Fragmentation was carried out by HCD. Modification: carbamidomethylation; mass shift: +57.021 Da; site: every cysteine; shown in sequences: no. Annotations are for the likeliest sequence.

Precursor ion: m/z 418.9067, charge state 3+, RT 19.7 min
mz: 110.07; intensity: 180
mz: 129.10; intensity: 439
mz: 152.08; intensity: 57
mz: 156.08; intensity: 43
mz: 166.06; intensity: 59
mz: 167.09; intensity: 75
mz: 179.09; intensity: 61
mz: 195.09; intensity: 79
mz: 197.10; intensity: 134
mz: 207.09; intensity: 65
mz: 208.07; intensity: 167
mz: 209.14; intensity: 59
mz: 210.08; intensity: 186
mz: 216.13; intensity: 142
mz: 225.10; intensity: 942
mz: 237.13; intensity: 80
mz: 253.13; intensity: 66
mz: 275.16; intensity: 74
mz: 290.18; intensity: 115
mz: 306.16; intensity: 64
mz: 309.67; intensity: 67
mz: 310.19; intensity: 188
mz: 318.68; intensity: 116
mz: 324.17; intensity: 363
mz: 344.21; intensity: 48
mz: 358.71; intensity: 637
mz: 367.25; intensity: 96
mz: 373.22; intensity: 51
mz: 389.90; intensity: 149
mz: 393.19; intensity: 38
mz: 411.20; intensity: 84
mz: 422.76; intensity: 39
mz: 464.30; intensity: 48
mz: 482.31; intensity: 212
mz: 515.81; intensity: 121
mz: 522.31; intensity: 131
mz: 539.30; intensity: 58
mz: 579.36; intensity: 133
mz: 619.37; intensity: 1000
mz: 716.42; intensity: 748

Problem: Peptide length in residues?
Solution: Residues: 11.

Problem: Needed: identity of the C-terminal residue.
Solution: That is histidine (H).

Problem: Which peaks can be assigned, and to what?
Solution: y1 +H = 156.08, y2 +P = 253.13, y4 +LR = 522.31, y5 +P = 619.37, y5++ = 310.19, y6 +P = 716.42, y6++ = 358.71, y7++ +K = 422.76, y9++ +VS = 515.81, y9+++ = 344.21, y10+++ +H = 389.90, b2 +SH = 225.10, b3 +V = 324.17, b4 +S = 411.20, b5 +K = 539.30, b6++ +P = 318.68, b2-H2O = 207.09, b3-H2O = 306.16, b4-H2O = 393.19, b6-H2O++ = 309.67, a2 = 197.10, internal-HV-CO = 209.14, internal-SK = 216.13, internal-HV = 237.13, internal-PLR = 367.25, internal-PPLR = 464.30, Imm-H = 110.07

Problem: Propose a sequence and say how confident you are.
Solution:
* SHVSKPPLRPH: high, 99%